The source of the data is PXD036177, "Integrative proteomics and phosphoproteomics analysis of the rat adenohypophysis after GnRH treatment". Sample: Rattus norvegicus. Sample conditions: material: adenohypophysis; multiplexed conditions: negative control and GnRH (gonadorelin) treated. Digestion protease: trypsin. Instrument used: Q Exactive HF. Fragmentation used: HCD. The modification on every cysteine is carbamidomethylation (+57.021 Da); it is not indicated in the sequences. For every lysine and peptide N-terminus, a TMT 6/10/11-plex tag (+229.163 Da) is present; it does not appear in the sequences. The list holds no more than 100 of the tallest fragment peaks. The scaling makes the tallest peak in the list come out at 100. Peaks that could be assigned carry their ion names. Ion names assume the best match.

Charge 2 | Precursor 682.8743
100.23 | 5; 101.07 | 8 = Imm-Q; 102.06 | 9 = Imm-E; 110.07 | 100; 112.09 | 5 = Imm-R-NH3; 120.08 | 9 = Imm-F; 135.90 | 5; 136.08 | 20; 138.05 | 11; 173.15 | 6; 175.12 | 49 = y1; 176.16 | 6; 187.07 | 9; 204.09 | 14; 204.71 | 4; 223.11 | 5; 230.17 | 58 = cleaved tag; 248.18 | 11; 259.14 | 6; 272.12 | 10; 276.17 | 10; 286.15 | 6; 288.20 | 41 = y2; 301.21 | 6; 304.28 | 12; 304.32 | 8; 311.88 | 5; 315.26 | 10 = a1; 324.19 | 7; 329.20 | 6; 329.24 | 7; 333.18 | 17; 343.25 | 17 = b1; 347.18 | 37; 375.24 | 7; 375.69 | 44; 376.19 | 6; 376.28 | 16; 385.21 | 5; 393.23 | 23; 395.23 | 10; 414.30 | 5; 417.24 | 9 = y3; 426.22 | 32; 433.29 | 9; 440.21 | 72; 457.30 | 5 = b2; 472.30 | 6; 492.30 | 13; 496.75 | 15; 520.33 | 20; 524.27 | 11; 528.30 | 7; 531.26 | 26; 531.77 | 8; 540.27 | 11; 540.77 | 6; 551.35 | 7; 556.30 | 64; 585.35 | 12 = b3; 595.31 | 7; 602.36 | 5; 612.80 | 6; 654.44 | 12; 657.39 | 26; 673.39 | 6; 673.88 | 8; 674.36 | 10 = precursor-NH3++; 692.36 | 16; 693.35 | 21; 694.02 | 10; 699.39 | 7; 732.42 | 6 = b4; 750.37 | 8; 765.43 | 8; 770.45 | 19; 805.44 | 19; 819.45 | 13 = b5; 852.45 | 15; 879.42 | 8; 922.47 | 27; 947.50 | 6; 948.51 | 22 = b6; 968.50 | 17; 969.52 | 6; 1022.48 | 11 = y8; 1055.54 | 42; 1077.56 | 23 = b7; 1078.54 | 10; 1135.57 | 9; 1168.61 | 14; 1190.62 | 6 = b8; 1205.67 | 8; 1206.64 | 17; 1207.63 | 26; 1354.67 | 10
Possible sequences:
1. INQFSEEIR	near certain, 99%
Modifications: only the fixed ones; Formula: C57[13C]4H98N15[15N]O19; Calculated monoisotopic mass: 1363.7299 Da; Bond coverage: 8 of 8; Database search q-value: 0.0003; Protein match: Intraflagellar transport 74 homolog (Chlamydomonas) (Ift74, F7FIM8); Protein positions: 333-341; Species: Rattus norvegicus; Measured neutral mass: 1363.734 Da; Order taken from the database: none